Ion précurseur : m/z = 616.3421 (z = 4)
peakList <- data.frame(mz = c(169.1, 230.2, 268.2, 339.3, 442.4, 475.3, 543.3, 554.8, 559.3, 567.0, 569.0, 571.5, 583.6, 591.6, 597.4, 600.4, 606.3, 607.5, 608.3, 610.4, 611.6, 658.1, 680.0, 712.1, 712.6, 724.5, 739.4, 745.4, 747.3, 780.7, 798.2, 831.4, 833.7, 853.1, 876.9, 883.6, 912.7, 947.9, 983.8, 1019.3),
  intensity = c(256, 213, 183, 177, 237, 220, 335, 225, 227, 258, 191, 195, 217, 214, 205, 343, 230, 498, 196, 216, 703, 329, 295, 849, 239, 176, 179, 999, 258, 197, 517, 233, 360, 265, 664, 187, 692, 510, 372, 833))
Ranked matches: {"TKPVAAAASATAPAKRPASATPGQNK": "99%"}
PTMs: none; Chemical formula: C105H180N34O34; Bonds covered: 12 of 25; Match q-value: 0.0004; Measured neutral mass: 2461.339 Da; Order not shown by the fragments: T1-K2, P3-V4, T11-A12, P13-A18, A20-T21, P22-K26
Ion assignments:
745.4	y24+++
712.1	y14++
1019.3	y22++
912.7	y19++
876.9	y18++
798.2	y16++
947.9	y20++
983.8	y21++
833.7	y17++
543.3	y5
680.0	y22+++
747.3	b16++ or y15++
831.4	b18++
583.6	b19+++
230.2	b2

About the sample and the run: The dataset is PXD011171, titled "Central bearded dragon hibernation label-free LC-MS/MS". Material from Pogona vitticeps was analysed. The digesting enzyme was trypsin. Acquisition instrument: Orbitrap Fusion Lumos. Expect fragment mass errors of up to 0.5 m/z.